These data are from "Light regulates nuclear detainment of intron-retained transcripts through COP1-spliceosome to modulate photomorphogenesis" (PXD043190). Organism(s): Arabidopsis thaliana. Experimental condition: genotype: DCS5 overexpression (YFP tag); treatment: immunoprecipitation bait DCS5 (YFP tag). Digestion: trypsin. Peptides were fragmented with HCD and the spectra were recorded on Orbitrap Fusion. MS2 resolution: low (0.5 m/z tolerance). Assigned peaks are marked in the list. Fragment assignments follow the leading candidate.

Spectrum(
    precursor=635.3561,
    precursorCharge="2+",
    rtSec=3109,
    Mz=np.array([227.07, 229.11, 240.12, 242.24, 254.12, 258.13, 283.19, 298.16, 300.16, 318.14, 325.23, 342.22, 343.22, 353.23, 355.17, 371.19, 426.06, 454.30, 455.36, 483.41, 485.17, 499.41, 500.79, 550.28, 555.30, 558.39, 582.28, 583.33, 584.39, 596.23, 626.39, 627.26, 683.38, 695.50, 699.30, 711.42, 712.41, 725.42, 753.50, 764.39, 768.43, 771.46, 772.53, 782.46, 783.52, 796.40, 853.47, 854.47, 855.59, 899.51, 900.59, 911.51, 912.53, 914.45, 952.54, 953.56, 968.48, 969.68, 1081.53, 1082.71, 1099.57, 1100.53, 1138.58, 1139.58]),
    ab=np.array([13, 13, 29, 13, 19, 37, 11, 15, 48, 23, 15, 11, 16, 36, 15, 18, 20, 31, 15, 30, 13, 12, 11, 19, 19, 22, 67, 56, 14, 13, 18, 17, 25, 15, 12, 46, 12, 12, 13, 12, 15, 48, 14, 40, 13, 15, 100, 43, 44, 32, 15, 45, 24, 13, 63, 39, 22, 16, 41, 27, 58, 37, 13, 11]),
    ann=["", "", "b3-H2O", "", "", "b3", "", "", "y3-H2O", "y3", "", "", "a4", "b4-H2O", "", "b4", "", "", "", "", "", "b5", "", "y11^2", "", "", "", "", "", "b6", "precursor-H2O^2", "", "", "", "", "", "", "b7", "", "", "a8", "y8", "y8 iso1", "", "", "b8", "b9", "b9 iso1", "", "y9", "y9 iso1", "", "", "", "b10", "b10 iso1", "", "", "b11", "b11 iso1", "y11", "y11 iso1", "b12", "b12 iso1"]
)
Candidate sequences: {"AVSIKPEAGVEGL": 0.99}
Molecular formula: C56H96N14O19
Monoisotopic mass: 1268.6976 Da
Precursor error: +0.0 ppm
Intensity explained: 52%
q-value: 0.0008
Source protein: Cysteine synthase, chloroplastic/chromoplastic (OASB, P47999)
Position in protein: 61-73
Organism: Arabidopsis thaliana
Specificity: one end was not made by the enzyme